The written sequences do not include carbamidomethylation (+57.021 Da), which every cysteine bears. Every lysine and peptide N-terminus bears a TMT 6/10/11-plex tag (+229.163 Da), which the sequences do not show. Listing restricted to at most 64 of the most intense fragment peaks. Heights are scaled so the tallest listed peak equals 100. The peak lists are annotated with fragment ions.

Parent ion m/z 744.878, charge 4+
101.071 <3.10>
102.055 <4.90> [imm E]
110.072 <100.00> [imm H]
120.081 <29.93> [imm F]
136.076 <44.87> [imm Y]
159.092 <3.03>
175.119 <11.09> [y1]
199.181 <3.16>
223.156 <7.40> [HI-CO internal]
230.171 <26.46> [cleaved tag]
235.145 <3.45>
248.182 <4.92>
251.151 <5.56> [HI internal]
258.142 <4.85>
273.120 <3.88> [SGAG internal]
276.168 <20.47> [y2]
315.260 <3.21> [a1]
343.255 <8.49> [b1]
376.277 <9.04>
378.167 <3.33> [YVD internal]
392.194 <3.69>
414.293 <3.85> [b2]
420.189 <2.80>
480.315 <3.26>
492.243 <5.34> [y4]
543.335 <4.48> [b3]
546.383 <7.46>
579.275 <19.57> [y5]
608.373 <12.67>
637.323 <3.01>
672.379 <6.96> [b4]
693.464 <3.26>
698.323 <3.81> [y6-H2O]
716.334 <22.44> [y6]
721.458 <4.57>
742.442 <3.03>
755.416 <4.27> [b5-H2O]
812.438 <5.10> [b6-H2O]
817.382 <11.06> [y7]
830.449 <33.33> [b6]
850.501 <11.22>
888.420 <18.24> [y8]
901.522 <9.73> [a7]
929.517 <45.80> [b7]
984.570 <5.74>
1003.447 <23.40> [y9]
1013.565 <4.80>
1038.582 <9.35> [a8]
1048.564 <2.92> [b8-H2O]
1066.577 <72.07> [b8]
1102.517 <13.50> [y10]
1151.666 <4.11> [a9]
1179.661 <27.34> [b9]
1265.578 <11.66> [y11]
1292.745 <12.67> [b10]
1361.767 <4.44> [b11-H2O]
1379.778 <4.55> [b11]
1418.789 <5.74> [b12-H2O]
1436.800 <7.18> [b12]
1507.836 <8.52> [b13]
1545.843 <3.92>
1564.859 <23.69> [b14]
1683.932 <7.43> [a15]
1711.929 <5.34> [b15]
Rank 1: LAEETGVHIISGAGFYVDATHSSETR [confident]
Chemical formula: C127[13C]4H203N34[15N]O44; Share of listed intensity explained: 88%; Cleavages seen: 23 of 25; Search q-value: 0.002

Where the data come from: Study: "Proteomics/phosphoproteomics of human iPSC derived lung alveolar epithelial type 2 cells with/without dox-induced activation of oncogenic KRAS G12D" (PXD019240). The sample material stems from Homo sapiens. Recorded for this sample: strain: iPSC line with NKX2-1 GFP and SFTPC tdTomato reporters; material: iPSC-derived alveolar epithelial type 2 cells; genotype: doxycycline-inducible KRAS G12D in AAVS1; extract: whole proteome; tmt mix: doxycycline vs vehicle. The digest was prepared with trypsin. MS/MS acquired on Q Exactive HF-X. Multiply charged fragments may be listed at their singly charged m/z, since the data were charge-deconvoluted.